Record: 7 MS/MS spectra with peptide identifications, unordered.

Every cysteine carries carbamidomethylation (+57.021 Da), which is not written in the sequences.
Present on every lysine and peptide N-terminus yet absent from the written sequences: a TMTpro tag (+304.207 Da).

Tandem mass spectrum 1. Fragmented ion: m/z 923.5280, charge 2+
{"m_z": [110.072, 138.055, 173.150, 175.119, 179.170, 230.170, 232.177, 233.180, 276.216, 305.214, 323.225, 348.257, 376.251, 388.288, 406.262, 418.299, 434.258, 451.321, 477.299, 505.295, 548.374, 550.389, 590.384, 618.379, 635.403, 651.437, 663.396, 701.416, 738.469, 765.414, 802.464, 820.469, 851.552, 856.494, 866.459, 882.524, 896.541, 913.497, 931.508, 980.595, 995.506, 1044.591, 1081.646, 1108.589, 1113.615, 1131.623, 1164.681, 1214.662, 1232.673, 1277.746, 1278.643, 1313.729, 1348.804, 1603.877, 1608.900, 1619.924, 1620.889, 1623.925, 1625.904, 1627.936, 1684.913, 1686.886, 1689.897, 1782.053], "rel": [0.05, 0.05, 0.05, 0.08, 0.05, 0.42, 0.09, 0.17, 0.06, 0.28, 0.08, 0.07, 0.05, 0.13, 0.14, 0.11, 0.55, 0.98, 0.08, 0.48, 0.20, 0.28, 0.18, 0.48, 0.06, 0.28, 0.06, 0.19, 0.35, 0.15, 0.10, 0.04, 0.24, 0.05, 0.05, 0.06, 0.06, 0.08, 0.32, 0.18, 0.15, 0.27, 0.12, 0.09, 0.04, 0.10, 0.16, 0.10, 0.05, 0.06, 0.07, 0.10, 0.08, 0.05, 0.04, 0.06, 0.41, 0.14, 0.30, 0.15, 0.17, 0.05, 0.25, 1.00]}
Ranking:
  EALM(ox)TELSTVK: secure
Bonds covered: 10 of 10
Marked peaks:
451.32	y1
550.39	y2
651.44	y3
738.47	y4
851.55	y5
980.60	y6
1081.65	y7
434.26	b1
505.30	b2
618.38	b3
765.41	b4
866.46	b5
995.51	b6
1108.59	b7
1164.68	y8-CH4SO
1348.80	y10-CH4SO
701.42	b4-CH4SO
802.46	b5-CH4SO
931.51	b6-CH4SO
1044.59	b7-CH4SO
1131.62	b8-CH4SO
1232.67	b9-CH4SO
406.26	a1
477.30	a2
590.38	a3
305.21	intact tag

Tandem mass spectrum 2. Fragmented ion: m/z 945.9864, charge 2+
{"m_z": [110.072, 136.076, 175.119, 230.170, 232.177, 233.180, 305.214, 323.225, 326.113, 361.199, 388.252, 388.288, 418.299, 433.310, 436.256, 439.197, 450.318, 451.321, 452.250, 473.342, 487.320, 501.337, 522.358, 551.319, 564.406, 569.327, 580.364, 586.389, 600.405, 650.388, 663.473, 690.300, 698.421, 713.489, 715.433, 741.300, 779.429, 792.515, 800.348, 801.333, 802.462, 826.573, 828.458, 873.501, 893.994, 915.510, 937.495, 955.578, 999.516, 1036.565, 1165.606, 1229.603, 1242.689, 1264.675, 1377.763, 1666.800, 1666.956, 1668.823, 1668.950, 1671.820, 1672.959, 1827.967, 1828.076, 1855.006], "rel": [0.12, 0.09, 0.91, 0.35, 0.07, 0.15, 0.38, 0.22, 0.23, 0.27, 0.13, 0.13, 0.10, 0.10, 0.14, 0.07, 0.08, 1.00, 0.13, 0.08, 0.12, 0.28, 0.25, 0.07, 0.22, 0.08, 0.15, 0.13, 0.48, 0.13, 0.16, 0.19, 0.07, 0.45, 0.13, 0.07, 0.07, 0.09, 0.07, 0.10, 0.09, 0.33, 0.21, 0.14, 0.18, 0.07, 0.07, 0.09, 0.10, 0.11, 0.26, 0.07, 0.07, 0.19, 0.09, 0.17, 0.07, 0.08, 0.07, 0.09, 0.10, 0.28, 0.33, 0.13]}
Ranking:
  MLTAYDLM(ox)IQESR: probable
Bonds covered: 4 of 12
Marked peaks:
175.12	y1
436.26	b1
650.39	b3
999.52	b6
828.46	y7-CH4SO
136.08	immonium Y
305.21	intact tag

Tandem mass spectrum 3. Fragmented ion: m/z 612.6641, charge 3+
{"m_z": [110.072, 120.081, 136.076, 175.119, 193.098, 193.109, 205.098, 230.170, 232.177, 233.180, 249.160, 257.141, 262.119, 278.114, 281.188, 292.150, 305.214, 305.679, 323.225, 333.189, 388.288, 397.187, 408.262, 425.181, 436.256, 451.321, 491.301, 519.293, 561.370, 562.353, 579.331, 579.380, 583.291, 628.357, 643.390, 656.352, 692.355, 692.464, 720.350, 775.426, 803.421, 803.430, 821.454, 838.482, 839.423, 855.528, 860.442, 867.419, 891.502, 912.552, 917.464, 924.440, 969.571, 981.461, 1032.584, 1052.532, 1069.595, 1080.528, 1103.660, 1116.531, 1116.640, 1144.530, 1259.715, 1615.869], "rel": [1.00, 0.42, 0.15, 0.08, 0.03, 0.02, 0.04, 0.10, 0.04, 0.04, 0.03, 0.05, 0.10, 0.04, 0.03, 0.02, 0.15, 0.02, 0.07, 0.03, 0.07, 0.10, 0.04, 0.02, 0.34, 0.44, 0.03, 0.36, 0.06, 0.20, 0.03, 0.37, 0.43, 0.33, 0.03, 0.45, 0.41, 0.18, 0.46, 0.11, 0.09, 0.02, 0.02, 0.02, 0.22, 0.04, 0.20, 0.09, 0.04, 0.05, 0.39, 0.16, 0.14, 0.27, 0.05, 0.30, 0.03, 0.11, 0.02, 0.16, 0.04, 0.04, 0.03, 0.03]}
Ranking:
  MM(ox)HARFRNPLSR: probable
Bonds covered: 4 of 11
Marked peaks:
175.12	y1
1116.64	y9
436.26	b1
583.29	b2
720.35	b3
519.29	b2-CH4SO
656.35	b3-CH4SO
408.26	a1
692.36	a3
110.07	immonium H
120.08	immonium F
305.21	intact tag

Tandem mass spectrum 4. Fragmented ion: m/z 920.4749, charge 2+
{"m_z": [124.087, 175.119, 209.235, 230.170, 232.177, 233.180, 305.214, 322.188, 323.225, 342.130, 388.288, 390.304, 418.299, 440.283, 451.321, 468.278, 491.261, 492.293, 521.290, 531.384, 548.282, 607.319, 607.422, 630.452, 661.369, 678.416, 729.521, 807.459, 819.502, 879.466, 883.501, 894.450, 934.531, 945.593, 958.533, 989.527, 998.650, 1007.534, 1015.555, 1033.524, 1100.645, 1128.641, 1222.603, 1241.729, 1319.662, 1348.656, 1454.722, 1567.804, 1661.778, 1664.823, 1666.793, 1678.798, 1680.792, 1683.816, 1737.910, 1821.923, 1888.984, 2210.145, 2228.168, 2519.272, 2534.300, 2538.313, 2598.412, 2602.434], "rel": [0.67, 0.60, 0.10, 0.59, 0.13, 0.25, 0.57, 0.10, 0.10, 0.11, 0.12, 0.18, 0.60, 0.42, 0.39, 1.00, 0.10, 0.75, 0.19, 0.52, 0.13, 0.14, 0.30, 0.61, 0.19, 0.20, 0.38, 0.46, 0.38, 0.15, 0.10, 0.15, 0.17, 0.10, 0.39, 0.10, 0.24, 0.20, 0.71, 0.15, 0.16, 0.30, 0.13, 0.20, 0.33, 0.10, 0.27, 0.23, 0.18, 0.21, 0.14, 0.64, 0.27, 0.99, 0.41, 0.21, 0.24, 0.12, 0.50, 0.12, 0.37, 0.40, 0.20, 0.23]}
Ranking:
  TDNTGTLPEDVAFR: probable
Bonds covered: 7 of 13
Marked peaks:
175.12	y1
322.19	y2
492.29	y4
607.32	y5
1319.66	y12
521.29	b2
894.45	b6
1007.53	b7
1348.66	b10
989.53	b7-H2O
305.21	intact tag

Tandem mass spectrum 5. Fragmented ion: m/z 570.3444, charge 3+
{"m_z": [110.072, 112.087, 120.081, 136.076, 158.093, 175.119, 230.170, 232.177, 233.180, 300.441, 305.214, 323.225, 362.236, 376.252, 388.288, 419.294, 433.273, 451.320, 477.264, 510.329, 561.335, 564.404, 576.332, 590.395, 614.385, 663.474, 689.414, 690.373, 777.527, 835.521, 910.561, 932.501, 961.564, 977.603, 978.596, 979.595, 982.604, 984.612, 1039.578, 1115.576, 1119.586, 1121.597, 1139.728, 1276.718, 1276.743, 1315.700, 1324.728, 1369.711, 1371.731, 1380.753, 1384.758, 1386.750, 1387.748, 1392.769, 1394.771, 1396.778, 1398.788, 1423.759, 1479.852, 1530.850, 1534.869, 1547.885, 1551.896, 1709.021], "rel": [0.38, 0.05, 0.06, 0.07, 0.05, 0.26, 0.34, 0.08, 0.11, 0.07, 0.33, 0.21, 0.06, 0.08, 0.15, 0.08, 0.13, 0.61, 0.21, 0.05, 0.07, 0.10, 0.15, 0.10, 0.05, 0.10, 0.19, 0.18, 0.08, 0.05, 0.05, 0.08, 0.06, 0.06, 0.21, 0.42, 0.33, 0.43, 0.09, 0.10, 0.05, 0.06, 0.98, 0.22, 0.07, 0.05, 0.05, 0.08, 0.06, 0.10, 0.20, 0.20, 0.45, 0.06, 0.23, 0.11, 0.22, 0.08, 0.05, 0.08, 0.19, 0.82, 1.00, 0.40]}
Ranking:
  QQELEAVRK: probable
Bonds covered: 5 of 8
Marked peaks:
451.32	y1
777.53	y4
510.33	y6(2+)
1276.74	y8
433.27	b1
561.34	b2
690.37	b3
932.50	b5
590.40	y2-NH3
1709.02	precursor
112.09	immonium R-NH3
305.21	intact tag

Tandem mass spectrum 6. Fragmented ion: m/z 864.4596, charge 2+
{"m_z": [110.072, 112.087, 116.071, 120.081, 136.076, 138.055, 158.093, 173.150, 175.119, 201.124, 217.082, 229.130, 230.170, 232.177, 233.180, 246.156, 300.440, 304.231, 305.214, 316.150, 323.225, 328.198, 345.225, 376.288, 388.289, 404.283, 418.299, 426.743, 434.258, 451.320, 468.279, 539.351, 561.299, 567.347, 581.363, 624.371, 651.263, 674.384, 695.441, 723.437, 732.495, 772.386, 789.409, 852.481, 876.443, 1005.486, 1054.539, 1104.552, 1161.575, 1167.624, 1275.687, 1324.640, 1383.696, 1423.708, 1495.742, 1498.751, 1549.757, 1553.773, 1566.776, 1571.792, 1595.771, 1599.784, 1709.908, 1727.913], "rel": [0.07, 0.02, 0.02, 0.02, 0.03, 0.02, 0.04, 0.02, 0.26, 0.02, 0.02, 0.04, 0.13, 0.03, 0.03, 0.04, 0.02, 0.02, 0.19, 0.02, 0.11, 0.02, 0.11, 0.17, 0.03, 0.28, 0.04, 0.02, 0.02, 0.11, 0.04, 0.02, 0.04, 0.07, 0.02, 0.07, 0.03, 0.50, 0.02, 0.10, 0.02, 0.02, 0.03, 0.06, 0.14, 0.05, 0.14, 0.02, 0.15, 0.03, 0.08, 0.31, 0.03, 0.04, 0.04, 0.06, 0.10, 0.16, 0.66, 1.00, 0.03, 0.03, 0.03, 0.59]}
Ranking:
  VYGVESDLSEVAR: secure
Bonds covered: 11 of 12
Marked peaks:
175.12	y1
246.16	y2
345.23	y3
561.30	y5
674.38	y6
789.41	y7
876.44	y8
1005.49	y9
1104.55	y10
1161.58	y11
1324.64	y12
404.28	b1
567.35	b2
624.37	b3
723.44	b4
852.48	b5
1054.54	b7
1167.62	b8
1383.70	b10
158.09	y1-NH3
229.13	y2-NH3
328.20	y3-NH3
772.39	y7-NH3
376.29	a1
539.35	a2
695.44	a4
1727.91	precursor
201.12	int(LS)
217.08	int(ES)
316.15	int(VES)
112.09	immonium R-NH3
136.08	immonium Y
305.21	intact tag

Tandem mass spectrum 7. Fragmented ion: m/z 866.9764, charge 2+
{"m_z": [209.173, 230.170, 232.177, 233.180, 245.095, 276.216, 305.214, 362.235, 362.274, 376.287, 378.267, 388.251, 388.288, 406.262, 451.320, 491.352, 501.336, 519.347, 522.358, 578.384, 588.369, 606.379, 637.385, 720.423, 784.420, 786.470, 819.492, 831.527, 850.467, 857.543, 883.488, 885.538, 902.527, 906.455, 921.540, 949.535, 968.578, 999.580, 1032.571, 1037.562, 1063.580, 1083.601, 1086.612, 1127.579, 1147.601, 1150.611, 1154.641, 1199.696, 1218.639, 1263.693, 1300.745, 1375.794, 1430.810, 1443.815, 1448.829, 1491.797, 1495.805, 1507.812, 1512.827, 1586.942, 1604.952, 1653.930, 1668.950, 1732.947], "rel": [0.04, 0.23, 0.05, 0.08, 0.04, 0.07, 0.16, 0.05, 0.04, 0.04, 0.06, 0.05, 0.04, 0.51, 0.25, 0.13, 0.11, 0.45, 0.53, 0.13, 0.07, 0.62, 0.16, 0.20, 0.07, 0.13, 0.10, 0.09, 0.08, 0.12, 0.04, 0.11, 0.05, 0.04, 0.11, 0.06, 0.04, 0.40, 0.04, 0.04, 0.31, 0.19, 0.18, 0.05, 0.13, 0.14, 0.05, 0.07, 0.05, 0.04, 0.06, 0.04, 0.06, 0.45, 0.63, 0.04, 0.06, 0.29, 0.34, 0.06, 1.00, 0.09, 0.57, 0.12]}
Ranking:
  TISPM(ox)VM(ox)DAK: secure
Bonds covered: 8 of 9
Marked peaks:
451.32	y1
522.36	y2
637.39	y3
784.42	y4
883.49	y5
1127.58	y7
406.26	b1
519.35	b2
606.38	b3
850.47	b5
949.54	b6
720.42	y4-CH4SO
819.49	y5-CH4SO
1063.58	y7-CH4SO
1150.61	y8-CH4SO
1263.69	y9-CH4SO
501.34	b2-H2O
588.37	b3-H2O
786.47	b5-CH4SO
885.54	b6-CH4SO
1032.57	b7-CH4SO
1147.60	b8-CH4SO
1218.64	b9-CH4SO
378.27	a1
491.35	a2
578.38	a3
921.54	a6
1732.95	precursor
305.21	intact tag

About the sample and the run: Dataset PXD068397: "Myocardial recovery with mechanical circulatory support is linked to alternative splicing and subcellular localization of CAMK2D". Taxonomy: Homo sapiens. Proteolysis: trypsin. Instrument | Q Exactive HF-X. Processing: isotope clusters collapsed and converted to charge 1; other peaks left as measured.